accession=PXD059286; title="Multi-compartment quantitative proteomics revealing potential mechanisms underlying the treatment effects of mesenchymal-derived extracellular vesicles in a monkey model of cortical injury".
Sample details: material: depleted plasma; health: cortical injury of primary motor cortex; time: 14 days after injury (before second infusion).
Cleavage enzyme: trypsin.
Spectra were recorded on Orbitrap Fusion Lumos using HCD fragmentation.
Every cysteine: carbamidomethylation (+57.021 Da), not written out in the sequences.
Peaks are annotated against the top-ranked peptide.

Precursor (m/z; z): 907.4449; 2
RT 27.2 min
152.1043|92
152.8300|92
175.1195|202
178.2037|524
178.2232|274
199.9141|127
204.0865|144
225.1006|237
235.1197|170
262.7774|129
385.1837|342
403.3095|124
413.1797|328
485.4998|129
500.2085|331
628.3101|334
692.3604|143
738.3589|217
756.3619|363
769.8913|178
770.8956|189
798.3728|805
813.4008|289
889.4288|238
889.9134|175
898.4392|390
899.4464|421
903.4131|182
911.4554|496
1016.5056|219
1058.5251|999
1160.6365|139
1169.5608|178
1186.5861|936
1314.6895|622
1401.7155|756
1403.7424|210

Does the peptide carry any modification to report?
None.

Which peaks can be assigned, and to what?
y1 at 175.1195, y7 at 798.3728, y8 at 911.4554, y9 at 1058.5251, y10 at 1186.5861, y11 at 1314.6895, y12 at 1401.7155, y13²⁺ at 769.8913, y14²⁺ at 813.4008, b4 at 413.1797, b5 at 500.2085, b6 at 628.3101, b7 at 756.3619, b9 at 1016.5056, y10-NH3 at 1169.5608, y12-H2O²⁺ at 692.3604, b7-H2O at 738.3589, a4 at 385.1837, parent-H2O²⁺ at 898.4392

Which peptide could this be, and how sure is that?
{"TSSHSKQFISSTAYNR": 0.99}

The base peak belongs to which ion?
The ion y9 gives the peak at m/z 1058.5251; it corresponds to the last 9 residues (FISSTAYNR), charge 1+.

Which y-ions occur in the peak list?
y1, y7, y8, y9, y10, y11, y12, y13 and y14.

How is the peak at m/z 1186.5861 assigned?
That peak, m/z 1186.5861, is y10: the last 10 residues (QFISSTAYNR), charge 1+.